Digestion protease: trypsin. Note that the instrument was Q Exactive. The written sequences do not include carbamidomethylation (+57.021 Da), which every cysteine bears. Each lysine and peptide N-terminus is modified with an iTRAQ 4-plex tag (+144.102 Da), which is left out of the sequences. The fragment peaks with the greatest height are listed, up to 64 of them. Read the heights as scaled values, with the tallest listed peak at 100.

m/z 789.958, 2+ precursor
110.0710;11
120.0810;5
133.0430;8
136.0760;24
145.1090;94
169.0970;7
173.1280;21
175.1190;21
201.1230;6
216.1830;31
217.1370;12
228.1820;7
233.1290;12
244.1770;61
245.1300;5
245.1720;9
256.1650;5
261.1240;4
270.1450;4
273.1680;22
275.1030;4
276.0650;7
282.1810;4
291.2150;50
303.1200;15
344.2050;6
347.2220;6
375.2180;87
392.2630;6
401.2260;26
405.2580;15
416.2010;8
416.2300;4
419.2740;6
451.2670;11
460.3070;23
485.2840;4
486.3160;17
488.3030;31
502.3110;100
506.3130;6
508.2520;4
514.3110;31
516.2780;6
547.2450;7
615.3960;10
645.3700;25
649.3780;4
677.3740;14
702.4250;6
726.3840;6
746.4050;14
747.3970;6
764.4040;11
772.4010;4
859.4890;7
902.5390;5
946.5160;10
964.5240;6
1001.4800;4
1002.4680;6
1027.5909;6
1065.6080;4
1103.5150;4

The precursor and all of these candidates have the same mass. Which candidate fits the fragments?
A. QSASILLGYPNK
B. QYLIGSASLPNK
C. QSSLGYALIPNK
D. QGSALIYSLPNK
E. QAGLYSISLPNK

Option E: QAGLYSISLPNK. Ion types: b and y; matched: 4 for A, 7 for B, 6 for C, 7 for D and 14 for E.

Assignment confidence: 99%
Marked peaks: y3 (502.3110) | cleaved tag (145.1090) | y1 (291.2150) | b4 (514.3110) | b3 (401.2260) | y11-NH3++ (645.3700) | Imm-Y (136.0760) | b1 (273.1680) | a4 (486.3160) | y2 (405.2580) | b5 (677.3740) | b6 (764.4040) | y4 (615.3960) | b8-H2O (946.5160) | a1 (245.1720) | y5 (702.4250) | b2 (344.2050) | b8 (964.5240) | y7 (902.5390) | a5 (649.3780) | y3-NH3 (485.2840) | y8 (1065.6080)